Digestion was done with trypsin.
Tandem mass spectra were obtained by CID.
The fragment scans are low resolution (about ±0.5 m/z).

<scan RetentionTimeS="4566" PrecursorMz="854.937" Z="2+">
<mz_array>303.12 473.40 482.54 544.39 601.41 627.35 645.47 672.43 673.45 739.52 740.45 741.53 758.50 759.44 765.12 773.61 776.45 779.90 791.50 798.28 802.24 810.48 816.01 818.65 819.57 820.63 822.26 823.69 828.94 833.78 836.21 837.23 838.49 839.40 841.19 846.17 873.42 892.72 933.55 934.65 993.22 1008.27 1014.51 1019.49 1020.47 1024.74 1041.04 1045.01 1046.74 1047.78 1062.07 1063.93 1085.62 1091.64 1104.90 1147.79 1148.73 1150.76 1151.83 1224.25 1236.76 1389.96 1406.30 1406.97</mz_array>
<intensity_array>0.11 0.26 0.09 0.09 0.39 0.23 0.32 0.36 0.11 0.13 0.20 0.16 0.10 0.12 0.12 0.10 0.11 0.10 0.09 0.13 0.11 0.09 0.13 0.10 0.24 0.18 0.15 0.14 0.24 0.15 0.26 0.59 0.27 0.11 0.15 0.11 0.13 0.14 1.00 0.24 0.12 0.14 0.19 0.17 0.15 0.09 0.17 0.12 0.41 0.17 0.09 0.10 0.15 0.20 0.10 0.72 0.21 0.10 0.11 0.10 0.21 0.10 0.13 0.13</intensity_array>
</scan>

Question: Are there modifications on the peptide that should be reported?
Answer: No.

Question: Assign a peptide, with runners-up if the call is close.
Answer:
1. EGDFLTLNFAQGIQR (99%)

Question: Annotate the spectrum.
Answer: 303.12: y2; 473.40: y4; 544.39: b5-H2O; 601.41: y5; 645.47: b6-H2O; 672.43: y6; 673.45: y6 iso1; 758.50: b7-H2O; 776.45: b7; 819.57: y7; 846.17: prec-H2O^2+; 873.42: b8-NH3; 933.55: y8; 934.65: y8 iso1; 1019.49: b9-H2O; 1046.74: y9; 1047.78: y9 iso1; 1091.64: b10-NH3; 1147.79: y10; 1148.73: y10 iso1; 1236.76: b11; 1406.97: b13

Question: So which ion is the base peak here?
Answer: The ion y8 gives the peak at m/z 933.55; it corresponds to the last 8 residues (NFAQGIQR), charge 1+.

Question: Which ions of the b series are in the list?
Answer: b7, b11 and b13.